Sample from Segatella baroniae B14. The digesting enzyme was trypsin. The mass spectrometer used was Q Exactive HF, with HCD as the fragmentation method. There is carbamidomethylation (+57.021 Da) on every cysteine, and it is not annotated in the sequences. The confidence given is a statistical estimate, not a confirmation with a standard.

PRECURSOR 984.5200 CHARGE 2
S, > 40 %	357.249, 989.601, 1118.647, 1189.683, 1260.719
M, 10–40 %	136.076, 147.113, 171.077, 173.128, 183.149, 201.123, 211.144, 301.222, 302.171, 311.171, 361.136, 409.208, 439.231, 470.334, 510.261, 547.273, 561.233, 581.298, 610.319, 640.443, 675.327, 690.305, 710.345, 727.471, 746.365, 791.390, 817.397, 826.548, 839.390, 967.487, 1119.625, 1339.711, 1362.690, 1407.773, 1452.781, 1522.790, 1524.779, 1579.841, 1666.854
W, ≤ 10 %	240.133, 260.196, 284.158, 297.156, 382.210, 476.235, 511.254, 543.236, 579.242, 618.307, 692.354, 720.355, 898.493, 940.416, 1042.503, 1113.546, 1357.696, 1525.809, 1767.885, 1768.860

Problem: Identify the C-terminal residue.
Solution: K, lysine.

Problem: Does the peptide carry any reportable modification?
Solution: None.

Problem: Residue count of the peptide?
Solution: 19 residues in total.

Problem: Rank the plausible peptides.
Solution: SITSGDFAAEYVSGIIPIK
Conf.: 0.99

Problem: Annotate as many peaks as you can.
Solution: {"147.113": "y1 +K", "260.196": "y2 +I", "357.249": "y3 +P", "470.334": "y4 +I", "640.443": "y6 +GI", "727.471": "y7 +S", "826.548": "y8 +V", "989.601": "y9 +Y", "1118.647": "y10 +E", "1189.683": "y11 +A", "1260.719": "y12 +A", "1407.773": "y13 +F", "1579.841": "y15 +GD", "1666.854": "y16 +S", "201.123": "b2 +SI", "302.171": "b3 +T", "284.158": "b3-H2O", "543.236": "b6-H2O", "690.305": "b7-H2O", "173.128": "a2", "183.149": "IP-CO internal", "211.144": "IP internal", "361.136": "TSGD internal", "136.076": "imm Y"}

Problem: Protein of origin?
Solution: Dipeptidyl-peptidase IV (PBR_2001, D8DWG8), residues 28 to 46.

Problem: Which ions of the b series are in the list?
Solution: b2 and b3.

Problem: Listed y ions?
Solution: y1, y2, y3, y4, y6, y7, y8, y9, y10, y11, y12, y13, y15 and y16.

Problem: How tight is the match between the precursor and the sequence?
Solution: The calculated m/z comes out at 984.5199, for an error of +0.1 ppm.